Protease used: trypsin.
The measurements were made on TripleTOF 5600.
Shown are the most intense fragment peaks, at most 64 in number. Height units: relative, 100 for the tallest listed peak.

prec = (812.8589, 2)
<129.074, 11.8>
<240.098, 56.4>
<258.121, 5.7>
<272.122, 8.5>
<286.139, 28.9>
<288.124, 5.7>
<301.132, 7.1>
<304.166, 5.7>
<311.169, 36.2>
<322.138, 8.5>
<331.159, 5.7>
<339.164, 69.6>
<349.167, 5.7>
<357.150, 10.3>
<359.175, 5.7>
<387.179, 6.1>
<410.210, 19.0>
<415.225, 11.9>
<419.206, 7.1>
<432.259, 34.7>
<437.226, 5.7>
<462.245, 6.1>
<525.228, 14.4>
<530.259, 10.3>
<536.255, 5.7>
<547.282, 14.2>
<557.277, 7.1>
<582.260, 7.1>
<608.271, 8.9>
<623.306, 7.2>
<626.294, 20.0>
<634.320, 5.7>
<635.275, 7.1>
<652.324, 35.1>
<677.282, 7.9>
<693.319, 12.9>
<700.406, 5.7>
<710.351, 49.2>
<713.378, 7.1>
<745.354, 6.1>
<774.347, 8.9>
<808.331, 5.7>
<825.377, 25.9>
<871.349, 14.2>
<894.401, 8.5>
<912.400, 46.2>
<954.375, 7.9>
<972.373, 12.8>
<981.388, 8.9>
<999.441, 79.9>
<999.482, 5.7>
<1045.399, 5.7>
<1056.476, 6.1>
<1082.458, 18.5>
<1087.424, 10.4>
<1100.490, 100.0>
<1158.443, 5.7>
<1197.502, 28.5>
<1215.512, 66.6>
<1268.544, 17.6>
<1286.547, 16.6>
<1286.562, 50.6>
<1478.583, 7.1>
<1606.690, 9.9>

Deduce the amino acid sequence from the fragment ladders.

At charge 2+, a precursor m/z of 812.8589 gives a neutral mass of 1623.703 Da.

y-ion series, C-terminus onward, starting at 19.018 (water plus a proton):
y 432.259: +413.241 = a stretch of undetermined residues
y 547.282: +115.023 = D
y 710.351: +163.069 = Y
y 825.377: +115.026 = D
y 912.400: +87.023 = S
y 999.441: +87.041 = S
y 1100.490: +101.049 = T
y 1215.512: +115.022 = D
y 1286.547: +71.035 = A
Step from the final y ion to the whole peptide (MH+): 338.16 = a stretch of undetermined residues

b series, read from the N-terminus, beginning at a proton (1.007):
b 240.098: +239.091 = a stretch of undetermined residues
b 339.164: +99.066 = V
b 410.210: +71.046 = A
b 525.228: +115.018 = D
b 1478.583: +953.355 = a stretch of undetermined residues
From the end of the b ladder to the whole peptide (MH+, less water): 128.12 = K

Between the cleavages of b 1478.583 and y 432.259, by the precursor mass: 285.12 = a gap that fits E + R (order open)

Together the steps give [gap 239.091]VADTSSDYD[gap 285.12]K, with each open stretch written as its mass.

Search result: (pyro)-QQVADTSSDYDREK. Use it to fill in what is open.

239.091: (pyro)-QQ, 239.091 by calculation
285.12: RE, 285.144 by calculation
Its calculated mass is 1623.701 Da, and the precursor gives 1623.703.

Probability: 99%
Annotation:
ion	m/z
y9	1100.490
y8	999.441
b3	339.164
y10	1215.512
b2	240.098
y5	710.351
y7	912.400
a3	311.169
y3	432.259
int(VAD)	286.139
y10-H2O	1197.502
y6	825.377
b4	410.210
y9-H2O	1082.458
y11-H2O	1268.544
y11	1286.547
b5	525.228
y4	547.282
y12²⁺	693.319
y3-NH3	415.225
y4-NH3	530.259
y10²⁺	608.271
b3-NH3	322.138
y7-H2O	894.401
y11-NH3²⁺	635.275
b13	1478.583